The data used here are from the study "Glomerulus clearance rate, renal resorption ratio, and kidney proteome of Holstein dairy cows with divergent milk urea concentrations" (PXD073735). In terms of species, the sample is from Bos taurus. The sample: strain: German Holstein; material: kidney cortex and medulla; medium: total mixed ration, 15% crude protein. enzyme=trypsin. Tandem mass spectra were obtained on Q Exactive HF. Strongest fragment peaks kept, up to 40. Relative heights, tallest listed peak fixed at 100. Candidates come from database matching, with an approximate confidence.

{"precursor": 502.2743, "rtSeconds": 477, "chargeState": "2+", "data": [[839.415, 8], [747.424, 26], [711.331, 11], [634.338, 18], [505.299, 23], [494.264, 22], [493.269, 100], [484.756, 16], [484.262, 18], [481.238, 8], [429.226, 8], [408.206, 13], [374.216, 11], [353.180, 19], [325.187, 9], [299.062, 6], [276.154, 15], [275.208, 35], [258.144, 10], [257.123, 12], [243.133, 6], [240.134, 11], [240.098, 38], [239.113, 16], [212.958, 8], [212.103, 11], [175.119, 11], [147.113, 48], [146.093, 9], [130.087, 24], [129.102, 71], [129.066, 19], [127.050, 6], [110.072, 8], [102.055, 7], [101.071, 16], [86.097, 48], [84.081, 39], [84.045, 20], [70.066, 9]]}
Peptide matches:
1) QQLETEKK [99%]
PTMs: none
Formula: C42H74N12O16
Calculated monoisotopic mass: 1002.5346 Da
Error: -0.5 ppm
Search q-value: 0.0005
Source protein: Ezrin (EZR, P31976)
Location: 321-328
Protein's organism: Bos taurus
Residues whose order the peaks leave open: T5-E6
Peaks accounted for:
imm(E-H2O) 84.05
imm(K-NH3) 84.08
imm(L/I) 86.10
a1 101.07
imm(E) 102.06
y1-H2O 129.10
y1-NH3 130.09
y1 147.11
b2-H2O 239.11
b2-NH3 240.10
int. EK-H2O 240.13
int. LE 243.13
b2 257.12
int. EK 258.14
y2 275.21
b3-NH3 353.18
y6++ 374.22
b7++ 429.23
b4-H2O 481.24
prec-H2O++ 493.27
y4 505.30
y5 634.34
b6-H2O 711.33
y6 747.42
b7-H2O 839.42